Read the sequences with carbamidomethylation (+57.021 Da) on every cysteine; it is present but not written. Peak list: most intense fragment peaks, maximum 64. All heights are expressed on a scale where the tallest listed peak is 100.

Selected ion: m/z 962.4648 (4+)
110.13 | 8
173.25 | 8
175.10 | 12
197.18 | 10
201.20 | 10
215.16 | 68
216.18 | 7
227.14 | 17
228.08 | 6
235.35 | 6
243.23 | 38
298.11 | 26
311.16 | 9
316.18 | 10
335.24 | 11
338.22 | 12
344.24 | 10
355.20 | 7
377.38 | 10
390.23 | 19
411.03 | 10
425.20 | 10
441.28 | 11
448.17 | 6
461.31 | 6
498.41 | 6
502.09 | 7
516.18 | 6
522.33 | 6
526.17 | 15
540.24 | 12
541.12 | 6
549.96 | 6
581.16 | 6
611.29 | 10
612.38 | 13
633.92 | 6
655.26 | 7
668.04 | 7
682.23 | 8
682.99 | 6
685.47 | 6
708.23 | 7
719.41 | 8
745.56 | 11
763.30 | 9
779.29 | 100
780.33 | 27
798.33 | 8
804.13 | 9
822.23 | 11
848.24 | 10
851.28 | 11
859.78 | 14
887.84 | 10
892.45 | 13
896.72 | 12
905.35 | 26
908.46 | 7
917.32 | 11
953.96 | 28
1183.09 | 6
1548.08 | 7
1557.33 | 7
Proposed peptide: ELLDSLPM[Oxidation]DAYTHGCILHPELTVDSMIPAYATTR
Reliability: uncertain
Alternatives: ELLDSLPMDAYTHGCILHPELTVDSM[Oxidation]IPAYATTR (outside chance)
Positional isomers that this scan does not fully resolve.
Measured neutral mass: 3845.830 Da
Peak annotations (first sequence): 110.13 (H immonium); 175.10 (y1); 215.16 (a2); 243.23 (b2); 338.22 (b3-H2O); 377.38 (y3); 390.23 (y7 2+); 448.17 (y4); 540.24 (b5-H2O); 611.29 (y5); 682.23 (y6); 779.29 (y7); 780.33 (y7 M+1); 892.45 (y8); 917.32 (b16 2+)

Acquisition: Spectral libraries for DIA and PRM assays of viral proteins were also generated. The digestion used trypsin. Instrument | Orbitrap Fusion Lumos. Low-resolution MS/MS; allow 0.5 m/z on fragment masses.